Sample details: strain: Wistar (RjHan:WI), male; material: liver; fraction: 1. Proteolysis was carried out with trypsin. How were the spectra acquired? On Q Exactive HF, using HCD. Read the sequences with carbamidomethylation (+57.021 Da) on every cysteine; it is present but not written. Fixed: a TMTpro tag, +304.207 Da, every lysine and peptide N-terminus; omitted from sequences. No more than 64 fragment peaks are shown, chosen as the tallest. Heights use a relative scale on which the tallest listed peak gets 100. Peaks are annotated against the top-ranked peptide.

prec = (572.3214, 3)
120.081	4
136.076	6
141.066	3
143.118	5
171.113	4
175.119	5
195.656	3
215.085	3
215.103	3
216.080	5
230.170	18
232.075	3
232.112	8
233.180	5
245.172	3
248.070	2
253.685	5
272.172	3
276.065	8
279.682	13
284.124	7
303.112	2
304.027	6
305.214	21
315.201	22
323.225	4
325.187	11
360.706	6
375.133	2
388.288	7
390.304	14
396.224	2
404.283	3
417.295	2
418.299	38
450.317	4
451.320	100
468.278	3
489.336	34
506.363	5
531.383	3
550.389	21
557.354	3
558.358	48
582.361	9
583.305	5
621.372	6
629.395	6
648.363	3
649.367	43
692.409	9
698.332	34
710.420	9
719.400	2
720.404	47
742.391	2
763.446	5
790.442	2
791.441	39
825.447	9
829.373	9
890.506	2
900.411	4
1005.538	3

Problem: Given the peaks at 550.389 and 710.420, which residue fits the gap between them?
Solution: The peaks are 160.031 apart, matching cysteine (C) with carbamidomethylation with residue mass 160.031.

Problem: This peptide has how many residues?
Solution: It contains 10 residues.

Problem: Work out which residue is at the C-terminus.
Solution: K = lysine.

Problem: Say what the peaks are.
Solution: int AV-CO = 143.118, int AV = 171.113, int VD = 215.103, int AC = 232.075, int DC-CO = 248.070, int DC = 276.065, int ACA = 303.112, whole tag = 305.214, int VDC = 375.133, a1 = 390.304, b1 = 418.299, y1 = 451.320, b2 = 489.336, y2 = 550.389, a3 = 621.372, b3 = 649.367, y3-H2O = 692.409, y3 = 710.420, b4 = 720.404, a5 = 763.446, b5 = 791.441, y4 = 825.447, b6 = 890.506, b7 = 1005.538

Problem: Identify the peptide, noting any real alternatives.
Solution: IACAAVDCVK (0.99)

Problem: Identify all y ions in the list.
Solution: y1, y2, y3 and y4.

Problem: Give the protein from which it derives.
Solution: Protein disulfide-isomerase A5 (Pdia5, Q5I0H9), residues 447 to 456.